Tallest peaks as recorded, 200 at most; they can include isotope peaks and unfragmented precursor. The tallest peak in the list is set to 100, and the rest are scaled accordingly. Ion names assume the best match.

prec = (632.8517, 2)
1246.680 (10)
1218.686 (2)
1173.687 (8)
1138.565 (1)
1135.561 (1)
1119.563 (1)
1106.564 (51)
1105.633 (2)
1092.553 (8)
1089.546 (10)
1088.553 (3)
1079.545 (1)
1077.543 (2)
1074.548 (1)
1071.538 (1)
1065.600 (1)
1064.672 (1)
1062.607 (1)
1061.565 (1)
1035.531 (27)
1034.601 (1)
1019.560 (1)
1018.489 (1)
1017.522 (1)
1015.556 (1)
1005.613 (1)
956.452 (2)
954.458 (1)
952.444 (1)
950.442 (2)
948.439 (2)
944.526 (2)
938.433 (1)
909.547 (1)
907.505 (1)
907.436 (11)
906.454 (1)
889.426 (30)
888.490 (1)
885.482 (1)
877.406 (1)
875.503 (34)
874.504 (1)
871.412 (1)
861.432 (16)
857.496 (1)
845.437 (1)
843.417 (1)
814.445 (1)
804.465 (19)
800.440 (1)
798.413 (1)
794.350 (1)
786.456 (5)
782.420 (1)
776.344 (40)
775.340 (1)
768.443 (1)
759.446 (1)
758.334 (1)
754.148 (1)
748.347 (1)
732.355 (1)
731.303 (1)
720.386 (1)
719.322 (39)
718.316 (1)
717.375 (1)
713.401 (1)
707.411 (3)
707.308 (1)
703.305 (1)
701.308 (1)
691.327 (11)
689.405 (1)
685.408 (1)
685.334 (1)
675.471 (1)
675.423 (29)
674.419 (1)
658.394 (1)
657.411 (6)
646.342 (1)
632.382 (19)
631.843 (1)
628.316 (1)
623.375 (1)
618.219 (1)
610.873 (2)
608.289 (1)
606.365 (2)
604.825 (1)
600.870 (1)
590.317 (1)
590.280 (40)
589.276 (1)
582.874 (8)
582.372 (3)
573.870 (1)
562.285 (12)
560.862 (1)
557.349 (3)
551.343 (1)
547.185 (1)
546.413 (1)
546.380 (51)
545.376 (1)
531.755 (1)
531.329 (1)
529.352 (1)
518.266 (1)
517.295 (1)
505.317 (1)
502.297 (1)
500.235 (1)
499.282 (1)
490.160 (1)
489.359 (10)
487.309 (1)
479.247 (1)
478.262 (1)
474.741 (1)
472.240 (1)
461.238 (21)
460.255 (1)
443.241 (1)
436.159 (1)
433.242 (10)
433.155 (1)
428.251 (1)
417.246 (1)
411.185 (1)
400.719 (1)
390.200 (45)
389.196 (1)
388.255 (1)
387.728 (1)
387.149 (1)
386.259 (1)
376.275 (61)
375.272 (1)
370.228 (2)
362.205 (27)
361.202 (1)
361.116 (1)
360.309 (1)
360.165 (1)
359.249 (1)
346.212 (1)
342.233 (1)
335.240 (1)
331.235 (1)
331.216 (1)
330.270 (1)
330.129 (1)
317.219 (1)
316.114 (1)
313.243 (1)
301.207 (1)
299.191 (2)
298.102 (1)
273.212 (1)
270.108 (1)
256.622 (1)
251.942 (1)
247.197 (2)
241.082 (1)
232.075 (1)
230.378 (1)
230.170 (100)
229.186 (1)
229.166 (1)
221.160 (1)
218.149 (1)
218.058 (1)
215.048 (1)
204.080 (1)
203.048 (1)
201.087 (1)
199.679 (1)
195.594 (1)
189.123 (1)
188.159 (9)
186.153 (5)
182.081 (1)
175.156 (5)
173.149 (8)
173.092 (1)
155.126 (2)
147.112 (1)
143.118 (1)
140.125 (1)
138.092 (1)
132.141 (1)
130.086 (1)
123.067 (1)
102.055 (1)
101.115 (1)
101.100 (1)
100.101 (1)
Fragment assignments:
y1 +K[TMT6plex]	376.275
y2 +I	489.359
y3 +G	546.380
y4 +E	675.423
y5 +E	804.465
y6 +A	875.503
b1 +[TMT6plex]-C[Carbamidomethyl]	390.200
b2 +A	461.238
b3 +E	590.280
b4 +E	719.322
b5 +G	776.344
b6 +I	889.426
y1-NH3	359.249
y3-NH3	529.352
y4-H2O	657.411
y4-NH3	658.394
y5-H2O	786.456
y6-H2O	857.496
b4-H2O	701.308
b5-H2O	758.334
b6-H2O	871.412
a1	362.205
a2	433.242
a3	562.285
a4	691.327
a5	748.347
a6	861.432
int AE-CO	173.092
int AE	201.087
int EEG-H2O	298.102
int EEG	316.114
int AEE	330.129
int AEEG	387.149
E immonium	102.055
tag ion	230.170
Putative IDs:
- [TMT6plex]-C[Carbamidomethyl]AEEGIK[TMT6plex] (confidence 99%)
Mods: a TMT 6/10/11-plex tag on the N-terminus, carbamidomethylation on C1 and a TMT 6/10/11-plex tag on K7
Chemical formula: C48[13C]8H95N11[15N]2O17S
Calculated monoisotopic mass: 1263.6899 Da
Explained intensity: 68%
Cleavages seen: 6 of 6
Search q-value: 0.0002
From protein: Pyruvate carboxylase (pycA, A0A0H3JRU9)
Taxon: Staphylococcus aureus
Precursor neutral mass: 1263.689 Da

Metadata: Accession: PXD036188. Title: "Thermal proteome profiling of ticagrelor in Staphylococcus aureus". The biological source of the sample is Staphylococcus aureus. Recorded for this sample: tmt mix: ticagrelor doses and temperatures (2D thermal proteome profiling). Digestion of the proteins employed trypsin. Acquired on Q Exactive.